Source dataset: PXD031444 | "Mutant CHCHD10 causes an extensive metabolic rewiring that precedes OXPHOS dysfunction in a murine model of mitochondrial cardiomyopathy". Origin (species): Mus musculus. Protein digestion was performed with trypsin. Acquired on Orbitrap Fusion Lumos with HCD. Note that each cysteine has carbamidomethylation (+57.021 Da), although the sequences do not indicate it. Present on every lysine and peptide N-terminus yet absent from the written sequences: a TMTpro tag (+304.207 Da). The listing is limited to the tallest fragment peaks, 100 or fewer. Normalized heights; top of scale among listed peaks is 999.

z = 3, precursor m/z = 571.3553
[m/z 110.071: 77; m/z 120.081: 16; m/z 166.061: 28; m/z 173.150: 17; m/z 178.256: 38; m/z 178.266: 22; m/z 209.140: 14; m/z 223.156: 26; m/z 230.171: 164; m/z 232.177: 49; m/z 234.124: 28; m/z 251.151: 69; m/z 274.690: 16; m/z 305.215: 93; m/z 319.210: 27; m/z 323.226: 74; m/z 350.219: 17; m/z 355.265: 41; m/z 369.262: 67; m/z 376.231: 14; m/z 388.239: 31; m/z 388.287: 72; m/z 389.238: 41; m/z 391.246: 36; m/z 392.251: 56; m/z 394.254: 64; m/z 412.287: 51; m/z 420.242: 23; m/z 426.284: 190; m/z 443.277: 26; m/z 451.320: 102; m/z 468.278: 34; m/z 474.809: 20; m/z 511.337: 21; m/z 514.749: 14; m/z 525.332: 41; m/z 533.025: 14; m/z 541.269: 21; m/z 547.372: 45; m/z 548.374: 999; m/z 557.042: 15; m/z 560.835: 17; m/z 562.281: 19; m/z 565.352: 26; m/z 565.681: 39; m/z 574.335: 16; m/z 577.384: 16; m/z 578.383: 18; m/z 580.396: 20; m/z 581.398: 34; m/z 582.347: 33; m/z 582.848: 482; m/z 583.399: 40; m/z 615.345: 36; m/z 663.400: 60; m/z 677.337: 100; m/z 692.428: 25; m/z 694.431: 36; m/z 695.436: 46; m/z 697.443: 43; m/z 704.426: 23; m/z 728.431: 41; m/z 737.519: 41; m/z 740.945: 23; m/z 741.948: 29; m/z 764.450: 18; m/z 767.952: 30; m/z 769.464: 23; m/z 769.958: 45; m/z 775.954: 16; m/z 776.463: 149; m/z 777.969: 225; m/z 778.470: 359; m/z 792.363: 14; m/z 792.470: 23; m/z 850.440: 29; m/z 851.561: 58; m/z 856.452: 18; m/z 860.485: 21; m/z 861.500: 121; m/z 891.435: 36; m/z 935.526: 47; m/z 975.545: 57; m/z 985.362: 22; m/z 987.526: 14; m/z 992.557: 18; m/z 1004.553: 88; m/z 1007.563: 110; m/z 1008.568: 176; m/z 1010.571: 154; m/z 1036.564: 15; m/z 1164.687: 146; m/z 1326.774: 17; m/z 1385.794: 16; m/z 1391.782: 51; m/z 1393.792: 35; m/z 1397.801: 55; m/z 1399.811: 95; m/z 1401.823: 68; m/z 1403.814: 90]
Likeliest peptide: KNPTDPK
Conf.: secure
Precursor error: -0.5 ppm | Bond coverage: 6 of 6 | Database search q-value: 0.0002 | Observed mass: 1711.044 Da
Labelled peaks: y2++ = 274.690, whole tag = 305.215, b1++ = 369.262, b2++ = 426.284, y1+ = 451.320, b3++ = 474.809, b4++ = 525.332, y2+ = 548.374, p-H2O+++ = 565.352, p-NH3+++ = 565.681, b5-NH3++ = 574.335, b5++ = 582.848, y3+ = 663.400, b1+ = 737.519, y4+ = 764.450, b2+ = 851.561, y5+ = 861.500, y6+ = 975.545, b5+ = 1164.687